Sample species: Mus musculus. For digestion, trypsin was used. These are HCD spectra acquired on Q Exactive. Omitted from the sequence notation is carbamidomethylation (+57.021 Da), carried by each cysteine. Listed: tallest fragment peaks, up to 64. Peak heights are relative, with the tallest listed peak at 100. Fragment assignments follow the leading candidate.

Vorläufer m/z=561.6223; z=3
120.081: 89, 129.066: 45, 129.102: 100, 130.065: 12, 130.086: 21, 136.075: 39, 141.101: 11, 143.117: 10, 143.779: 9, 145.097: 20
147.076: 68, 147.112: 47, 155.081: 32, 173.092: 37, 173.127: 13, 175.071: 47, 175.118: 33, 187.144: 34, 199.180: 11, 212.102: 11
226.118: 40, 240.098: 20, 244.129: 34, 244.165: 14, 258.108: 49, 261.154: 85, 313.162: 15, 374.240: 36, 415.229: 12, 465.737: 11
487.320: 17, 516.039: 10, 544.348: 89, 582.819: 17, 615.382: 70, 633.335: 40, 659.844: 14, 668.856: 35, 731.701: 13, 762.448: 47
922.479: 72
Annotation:
120.081 → immonium F
129.066 → internal-AG
129.102 → y1-H2O
130.086 → y1-NH3
145.097 → internal-TA-CO
147.076 → a2
147.112 → y1
155.081 → internal-TA-H2O
173.092 → internal-TA
175.071 → b2
244.129 → y2-NH3
244.165 → y4++
258.108 → b3-H2O
261.154 → y2
374.240 → y3
415.229 → internal-ATK[+114.0429]
487.320 → y4
544.348 → y5
582.819 → y9++
615.382 → y6
633.335 → y10++
659.844 → y11-H2O++
668.856 → y11++
762.448 → y7
922.479 → y8
Candidates: {"SSTAATK[+114.0429]CFAGLLNK": "very high"}
Modified residues: a diglycine remnant of ubiquitin on K7 | Formula: C71H119N21O24S | Calculated mass: 1681.8458 Da | Cleavages seen: 12 of 14 | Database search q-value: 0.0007 | Source protein: MMS19 nucleotide excision repair protein homolog (Mms19, Q9D071) | Protein positions: 754-768 | Measured neutral mass: 1681.845 Da | Cleavage: one end was not made by the enzyme | Order not fixed by the main ion series: T3-A4